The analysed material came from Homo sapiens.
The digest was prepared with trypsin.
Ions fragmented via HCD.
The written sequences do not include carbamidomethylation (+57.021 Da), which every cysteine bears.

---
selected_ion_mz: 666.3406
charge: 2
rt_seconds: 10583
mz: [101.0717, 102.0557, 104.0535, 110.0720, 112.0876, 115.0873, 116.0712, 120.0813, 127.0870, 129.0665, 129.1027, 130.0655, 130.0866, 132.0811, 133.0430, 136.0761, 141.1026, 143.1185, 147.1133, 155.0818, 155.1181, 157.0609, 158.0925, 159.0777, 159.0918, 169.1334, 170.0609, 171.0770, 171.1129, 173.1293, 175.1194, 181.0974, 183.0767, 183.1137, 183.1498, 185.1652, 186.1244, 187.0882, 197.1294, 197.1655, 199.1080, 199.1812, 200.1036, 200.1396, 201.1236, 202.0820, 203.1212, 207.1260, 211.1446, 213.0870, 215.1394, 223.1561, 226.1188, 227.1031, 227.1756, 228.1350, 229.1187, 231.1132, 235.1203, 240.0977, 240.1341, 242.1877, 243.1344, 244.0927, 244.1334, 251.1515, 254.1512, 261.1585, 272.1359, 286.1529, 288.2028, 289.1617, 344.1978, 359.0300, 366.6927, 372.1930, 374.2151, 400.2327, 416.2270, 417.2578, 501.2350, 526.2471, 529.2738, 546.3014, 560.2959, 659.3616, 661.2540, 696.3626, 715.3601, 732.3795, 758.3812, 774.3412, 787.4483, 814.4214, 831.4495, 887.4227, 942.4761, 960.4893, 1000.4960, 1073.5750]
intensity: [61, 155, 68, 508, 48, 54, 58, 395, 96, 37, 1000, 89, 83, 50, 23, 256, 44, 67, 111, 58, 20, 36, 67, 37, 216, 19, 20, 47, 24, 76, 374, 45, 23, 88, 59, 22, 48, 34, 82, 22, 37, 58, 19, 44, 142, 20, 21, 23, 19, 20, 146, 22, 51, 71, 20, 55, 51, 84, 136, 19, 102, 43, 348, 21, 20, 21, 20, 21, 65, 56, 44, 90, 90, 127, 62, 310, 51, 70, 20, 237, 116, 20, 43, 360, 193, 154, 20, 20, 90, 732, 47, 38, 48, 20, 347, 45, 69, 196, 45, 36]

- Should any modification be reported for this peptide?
  Yes, cyclisation to pyroglutamate on the N-terminus.

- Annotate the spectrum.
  [(175.1194, "y1"), (289.1617, "y2"), (417.2578, "y3"), (546.3014, "y4"), (732.3795, "y5"), (366.6927, "y5²⁺"), (831.4495, "y6"), (416.2270, "y6²⁺"), (960.4893, "y7"), (1073.5750, "y8"), (372.1930, "b3"), (501.2350, "b4"), (158.0925, "y1-NH3"), (272.1359, "y2-NH3"), (400.2327, "y3-NH3"), (529.2738, "y4-NH3"), (715.3601, "y5-NH3"), (814.4214, "y6-NH3"), (942.4761, "y7-H2O"), (231.1132, "a2"), (344.1978, "a3"), (201.1236, "int EV-CO"), (215.1394, "int LE-CO"), (229.1187, "int EV"), (243.1344, "int LE"), (261.1585, "int FL"), (286.1529, "int VW"), (101.0717, "imm(Q)"), (102.0557, "imm(E)"), (112.0876, "imm(R-NH3)"), (120.0813, "imm(F)"), (159.0918, "imm(W)")]

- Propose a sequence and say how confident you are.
  (-17.03)-QFLEVWEKNR
Est. probability: 0.99
Competing matches: -

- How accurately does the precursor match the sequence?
  The m/z calculates to 666.3408, so the error is -0.3 ppm.